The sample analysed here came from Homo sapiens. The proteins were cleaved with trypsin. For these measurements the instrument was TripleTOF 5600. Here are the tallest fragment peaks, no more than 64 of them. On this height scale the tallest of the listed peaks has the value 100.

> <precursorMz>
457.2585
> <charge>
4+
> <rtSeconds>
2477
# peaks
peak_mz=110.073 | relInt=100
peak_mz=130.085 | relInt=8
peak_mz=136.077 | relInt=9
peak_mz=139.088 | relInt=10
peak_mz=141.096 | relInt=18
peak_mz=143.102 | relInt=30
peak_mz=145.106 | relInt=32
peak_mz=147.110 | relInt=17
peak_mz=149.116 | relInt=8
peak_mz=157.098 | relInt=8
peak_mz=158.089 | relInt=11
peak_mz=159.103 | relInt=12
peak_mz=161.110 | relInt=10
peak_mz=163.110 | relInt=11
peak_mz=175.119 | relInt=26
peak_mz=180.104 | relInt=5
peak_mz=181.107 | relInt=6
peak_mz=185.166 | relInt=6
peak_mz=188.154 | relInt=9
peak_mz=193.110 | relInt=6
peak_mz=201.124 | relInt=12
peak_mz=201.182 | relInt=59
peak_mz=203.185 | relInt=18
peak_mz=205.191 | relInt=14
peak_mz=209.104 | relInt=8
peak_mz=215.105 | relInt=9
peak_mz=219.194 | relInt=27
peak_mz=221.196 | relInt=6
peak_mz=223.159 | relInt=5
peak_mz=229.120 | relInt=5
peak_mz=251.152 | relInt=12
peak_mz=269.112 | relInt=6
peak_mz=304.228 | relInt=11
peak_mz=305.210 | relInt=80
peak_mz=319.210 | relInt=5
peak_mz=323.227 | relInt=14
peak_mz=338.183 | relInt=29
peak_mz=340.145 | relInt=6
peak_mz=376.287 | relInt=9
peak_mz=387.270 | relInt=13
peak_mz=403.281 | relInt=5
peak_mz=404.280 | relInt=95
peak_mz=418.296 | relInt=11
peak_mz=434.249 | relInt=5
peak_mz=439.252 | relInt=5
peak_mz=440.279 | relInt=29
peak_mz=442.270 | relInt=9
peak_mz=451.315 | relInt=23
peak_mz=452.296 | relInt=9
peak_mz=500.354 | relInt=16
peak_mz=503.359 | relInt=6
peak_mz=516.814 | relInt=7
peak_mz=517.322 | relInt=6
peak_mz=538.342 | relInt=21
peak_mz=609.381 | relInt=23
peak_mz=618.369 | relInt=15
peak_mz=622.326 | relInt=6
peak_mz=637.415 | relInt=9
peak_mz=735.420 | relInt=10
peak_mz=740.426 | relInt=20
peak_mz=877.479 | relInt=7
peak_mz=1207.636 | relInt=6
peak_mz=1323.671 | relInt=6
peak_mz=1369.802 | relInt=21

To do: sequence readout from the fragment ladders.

Precursor neutral mass is 1825.005 Da (m/z 457.2585, charge state 4+).

From a start of water plus a proton (19.018), the y ions read from the C-terminal end:
y1 451.315: +432.297 = K(+304.21)
y2 538.342: +87.027 = S
y3 609.381: +71.039 = A
y4 740.426: +131.045 = M
y5 877.479: +137.053 = H
y(n) 1323.671: +446.192 = a gap, not read here
Delta mass, final y ion to intact peptide (MH+): 502.34 = perhaps V + V, after taking off the terminal +304.21

b-ion series, N-terminus onward, starting at 1.007 (a proton):
b1 404.280: +403.273 = V with the terminal +304.21
b2 503.359: +99.079 = V
b3 618.369: +115.010 = D

Joining the ladders at b 618.369 and y 877.479: 331.17 = a gap, not read here

That gives [+304.2054]-VVD[331.17 Da]HMASK[+304.2054]; these steps do not settle the rest.

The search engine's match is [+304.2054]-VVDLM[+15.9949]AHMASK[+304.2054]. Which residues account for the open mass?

331.17 = LM[+15.9949]A (calculated 331.157)
The peptide's calculated mass is 1825.005 Da.

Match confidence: 99%
Identified fragments: 451.315 is y1 +K[+304.2054]; 538.342 is y2 +S; 609.381 is y3 +A; 740.426 is y4 +M; 877.479 is y5 +H; 439.252 is y5 2+; 1323.671 is y9; 404.280 is b1 +[+304.2054]-V; 503.359 is b2 +V; 618.369 is b3 +D; 376.287 is a1; 340.145 is internal-AHM; 110.073 is immonium H; 305.210 is tag ion